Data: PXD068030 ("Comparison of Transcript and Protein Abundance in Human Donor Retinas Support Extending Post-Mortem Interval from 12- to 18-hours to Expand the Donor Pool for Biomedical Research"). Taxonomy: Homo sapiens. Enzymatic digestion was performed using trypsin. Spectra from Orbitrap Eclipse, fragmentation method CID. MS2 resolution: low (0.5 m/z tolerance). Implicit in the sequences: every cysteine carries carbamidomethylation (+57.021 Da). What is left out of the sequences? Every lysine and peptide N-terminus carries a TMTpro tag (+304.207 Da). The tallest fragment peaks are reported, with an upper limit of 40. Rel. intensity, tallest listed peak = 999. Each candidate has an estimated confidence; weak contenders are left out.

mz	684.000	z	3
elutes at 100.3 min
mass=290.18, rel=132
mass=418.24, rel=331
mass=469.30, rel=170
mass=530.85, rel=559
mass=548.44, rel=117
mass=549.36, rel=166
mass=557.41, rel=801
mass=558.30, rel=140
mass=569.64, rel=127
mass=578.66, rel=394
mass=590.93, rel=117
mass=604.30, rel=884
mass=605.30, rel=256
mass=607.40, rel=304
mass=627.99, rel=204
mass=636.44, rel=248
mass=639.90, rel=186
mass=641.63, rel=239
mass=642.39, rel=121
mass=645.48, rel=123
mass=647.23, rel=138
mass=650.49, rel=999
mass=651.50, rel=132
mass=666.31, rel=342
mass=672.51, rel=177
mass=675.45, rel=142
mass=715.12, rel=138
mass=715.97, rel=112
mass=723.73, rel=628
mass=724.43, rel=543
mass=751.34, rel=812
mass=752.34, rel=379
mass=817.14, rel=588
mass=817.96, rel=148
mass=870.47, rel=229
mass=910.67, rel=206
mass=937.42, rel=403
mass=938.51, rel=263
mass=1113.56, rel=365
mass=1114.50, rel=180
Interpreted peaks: b8 2+ at 650.49 | y4 at 604.30 | y5 at 751.34 | b7 2+ at 557.41 | b9 2+ at 723.73 | b10 2+ at 817.14 | y6 at 937.42 | y5 isotope at 752.34 | b7 at 1113.56 | y3 at 418.24 | y4 isotope at 605.30 | b3 at 636.44 | b5 at 870.47 | b7 isotope at 1114.50 | y6 2+ at 469.30 | b2 at 549.36 | b9-H2O 2+ at 715.12 | y2 at 290.18 | b7-H2O 2+ at 548.44 | y8 2+ at 590.93
Putative IDs:
* MLSSFNEWFWQDR	secure, 99%
Modified residues: only the fixed ones; Monoisotopic mass: 2048.9739 Da; Share of listed intensity explained: 63%; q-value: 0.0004; Source protein: Ceramide synthase 4 (CERS4, Q9HA82); Protein's organism: Homo sapiens; Neutral mass: 2048.978 Da; Stretches of unproven order: M1-L2, S4-F5, N6-E7, D12-R13